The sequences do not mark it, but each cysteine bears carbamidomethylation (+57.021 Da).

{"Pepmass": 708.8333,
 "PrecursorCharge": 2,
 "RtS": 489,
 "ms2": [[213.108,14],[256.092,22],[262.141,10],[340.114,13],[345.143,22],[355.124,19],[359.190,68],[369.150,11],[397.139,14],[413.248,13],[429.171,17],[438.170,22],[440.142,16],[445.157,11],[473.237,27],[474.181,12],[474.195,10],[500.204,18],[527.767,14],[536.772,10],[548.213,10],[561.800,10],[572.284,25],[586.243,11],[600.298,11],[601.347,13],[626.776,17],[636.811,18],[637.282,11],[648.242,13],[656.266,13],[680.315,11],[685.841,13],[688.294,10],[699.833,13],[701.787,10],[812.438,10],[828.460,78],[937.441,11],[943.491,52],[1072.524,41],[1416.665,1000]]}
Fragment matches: y2+ +DK 262.141, y3+ +P 359.190, y4+ +N 473.237, y8+ 828.460, y9+ +N[Deamidated] 943.491, y10+ +E 1072.524, y10++ 536.772, y11++ +A 572.284, y12++ +E 636.811, y13++ +S 680.315, b4+ 345.143, b5+ +E 474.181, y10-H2O++ 527.767, b3-H2O+ 256.092, b13-H2O++ 626.776, prec-H2O++ 699.833, prec+ 1416.665, internal-EAEN[Deamidated] 445.157
Peptide candidates: {"GSEAEN[Deamidated]GAVKNPDK": "very strong, 99%"}
Mods: deamidation on N6
Calculated monoisotopic mass: 1415.6529 Da
Error: -0.6 ppm
Explained intensity: 82%
Bonds covered: 9 of 13
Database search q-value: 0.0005
From protein: Probable peptidyl-prolyl cis-trans isomerase (ppi, Q57D43)
Residues: 172-185
Taxon: Brucella abortus

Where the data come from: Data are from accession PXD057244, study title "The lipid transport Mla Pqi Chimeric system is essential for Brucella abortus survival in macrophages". The sample derives from Brucella abortus. The protease here was trypsin. The instrument used was timsTOF Pro.